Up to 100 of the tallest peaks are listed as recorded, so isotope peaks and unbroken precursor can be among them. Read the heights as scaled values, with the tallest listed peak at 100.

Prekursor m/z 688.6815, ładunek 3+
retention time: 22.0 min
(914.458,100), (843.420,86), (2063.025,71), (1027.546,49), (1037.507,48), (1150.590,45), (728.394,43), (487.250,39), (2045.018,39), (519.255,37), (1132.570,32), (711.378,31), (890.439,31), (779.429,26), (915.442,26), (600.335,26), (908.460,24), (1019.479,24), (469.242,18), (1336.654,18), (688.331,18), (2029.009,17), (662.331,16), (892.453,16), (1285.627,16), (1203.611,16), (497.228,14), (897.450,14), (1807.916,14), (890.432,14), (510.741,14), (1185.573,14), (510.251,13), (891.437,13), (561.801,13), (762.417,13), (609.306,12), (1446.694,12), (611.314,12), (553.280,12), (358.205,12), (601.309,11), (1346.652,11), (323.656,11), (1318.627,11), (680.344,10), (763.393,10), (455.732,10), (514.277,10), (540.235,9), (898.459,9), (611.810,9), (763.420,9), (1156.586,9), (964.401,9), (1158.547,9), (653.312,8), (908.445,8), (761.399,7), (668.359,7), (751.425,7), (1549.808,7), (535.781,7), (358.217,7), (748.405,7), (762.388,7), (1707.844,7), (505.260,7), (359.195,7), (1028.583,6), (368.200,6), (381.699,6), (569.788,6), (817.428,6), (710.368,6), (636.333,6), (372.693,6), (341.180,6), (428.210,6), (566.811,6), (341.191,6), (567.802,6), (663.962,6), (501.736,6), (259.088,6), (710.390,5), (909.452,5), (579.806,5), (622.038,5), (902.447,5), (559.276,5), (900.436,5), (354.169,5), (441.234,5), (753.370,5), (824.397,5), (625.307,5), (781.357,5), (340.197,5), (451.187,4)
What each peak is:
358.205 y3
487.250 y4
600.335 y5
728.394 y6
843.420 y7
914.458 y8
1027.546 y9
514.277 y9 2+
1156.586 y10
1285.627 y11
1807.916 y16
609.306 b5
680.344 b6
779.429 b7
908.460 b8
1037.507 b9
519.255 b9 2+
1150.590 b10
611.314 b11 2+
1336.654 b12
340.197 y3-H2O
341.180 y3-NH3
469.242 y4-H2O
710.390 y6-H2O
711.378 y6-NH3
897.450 y8-NH3
505.260 y9-H2O 2+
569.788 y10-H2O 2+
662.331 b6-H2O
761.399 b7-H2O
762.388 b7-NH3
381.699 b7-NH3 2+
890.439 b8-H2O
1019.479 b9-H2O
510.251 b9-H2O 2+
510.741 b9-NH3 2+
1132.570 b10-H2O
1203.611 b11-H2O
1318.627 b12-H2O
1446.694 b13-H2O
751.425 a7
611.810 b11 2+ isotope
891.437 b8-H2O isotope
898.459 y8-NH3 isotope
Potential peptides:
1. QKHSQAVEELADQLEQT(-18.01)K, good, 85%
2. QKHSQAVEELADQLE(-18.01)QTK, speculative, 5%
Mods: dehydration on T17
Chemical formula: C87H142N26O32
Precursor mass error: -2.7 ppm
Cleavages seen: 12 of 17
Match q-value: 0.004
From protein: Myosin-9 (Myh9, Q8VDD5)
Protein positions: 1192-1209
Residues the ladder does not order: Q1-K2, H3-Q5, Q16-K18

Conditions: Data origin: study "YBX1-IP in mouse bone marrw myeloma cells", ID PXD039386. This sample is of Mus musculus origin. Sample details: material: bone marrow myeloma cells; treatment: immunoprecipitation with anti-YBX1 antibody; extract: YBX1 immunoprecipitate, in-gel trypsin digest. Proteins were subjected to digestion with trypsin. Note that the data were acquired on Q Exactive HF with CID fragmentation.